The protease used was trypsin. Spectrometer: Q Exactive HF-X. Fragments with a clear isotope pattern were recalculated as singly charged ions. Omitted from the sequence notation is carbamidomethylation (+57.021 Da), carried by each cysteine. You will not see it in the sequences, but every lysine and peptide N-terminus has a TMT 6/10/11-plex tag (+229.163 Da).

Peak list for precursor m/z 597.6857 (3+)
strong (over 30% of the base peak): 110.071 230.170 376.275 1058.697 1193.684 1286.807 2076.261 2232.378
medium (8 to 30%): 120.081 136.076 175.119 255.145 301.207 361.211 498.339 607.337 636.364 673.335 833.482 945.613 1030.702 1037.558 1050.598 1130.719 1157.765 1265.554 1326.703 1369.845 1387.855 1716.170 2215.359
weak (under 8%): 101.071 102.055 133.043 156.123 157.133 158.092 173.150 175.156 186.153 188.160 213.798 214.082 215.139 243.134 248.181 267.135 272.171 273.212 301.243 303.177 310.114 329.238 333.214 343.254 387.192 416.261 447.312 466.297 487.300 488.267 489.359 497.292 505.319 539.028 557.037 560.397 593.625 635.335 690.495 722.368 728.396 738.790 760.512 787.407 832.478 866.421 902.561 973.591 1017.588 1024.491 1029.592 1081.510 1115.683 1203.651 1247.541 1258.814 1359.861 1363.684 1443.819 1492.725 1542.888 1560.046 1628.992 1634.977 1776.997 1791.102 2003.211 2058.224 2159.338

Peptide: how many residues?
A total of 12 residues.

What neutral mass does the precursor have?
Multiplying (m/z − 1.00728) by 3 gives a neutral mass of 1790.035 Da.

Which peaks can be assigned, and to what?
y2	267.135
b1	329.238
b5	945.613
b6	1058.697
b7	1157.765
b8	1286.807
b9	1387.855
y1-H2O	102.055
b9-H2O	1369.845
a1	301.243
a6	1030.702
a8	1258.814
a9	1359.861
imm(H)	110.071
imm(F)	120.081
whole tag	230.170

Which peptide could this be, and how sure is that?
VKTTGIVETHFT
Match probability: 0.98

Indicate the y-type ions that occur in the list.
y2.